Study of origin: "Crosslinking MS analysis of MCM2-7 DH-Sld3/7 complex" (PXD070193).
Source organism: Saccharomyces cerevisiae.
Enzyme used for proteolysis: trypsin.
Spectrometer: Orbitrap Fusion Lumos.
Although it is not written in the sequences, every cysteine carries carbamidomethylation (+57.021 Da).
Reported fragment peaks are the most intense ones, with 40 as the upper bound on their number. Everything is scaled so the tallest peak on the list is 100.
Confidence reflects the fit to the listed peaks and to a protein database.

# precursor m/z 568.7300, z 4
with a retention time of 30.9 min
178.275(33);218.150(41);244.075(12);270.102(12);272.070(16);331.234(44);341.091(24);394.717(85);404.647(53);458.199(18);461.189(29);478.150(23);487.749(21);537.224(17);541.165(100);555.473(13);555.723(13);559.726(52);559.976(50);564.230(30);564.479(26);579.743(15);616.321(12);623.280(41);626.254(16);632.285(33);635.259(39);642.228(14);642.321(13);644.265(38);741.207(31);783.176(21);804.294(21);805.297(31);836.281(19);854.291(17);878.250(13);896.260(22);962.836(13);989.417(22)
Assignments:
- 218.150: y2
- 272.070: b2-18
- 331.234: y3
- 394.717: y7^2
- 458.199: internal-ADDR
- 487.749: y9^2
- 564.230: prec-18^4
- 564.479: prec-17^4
- 623.280: y11-18^2
- 632.285: y11^2
- 783.176: b6
- 878.250: b7-18
- 896.260: b7
- 962.836: b16-17^2
Best match: ECCHGDLLECADDRADLAK, carrying an aluminium ion in place of three protons (+23.958 Da) at an undetermined site (confidence 40%)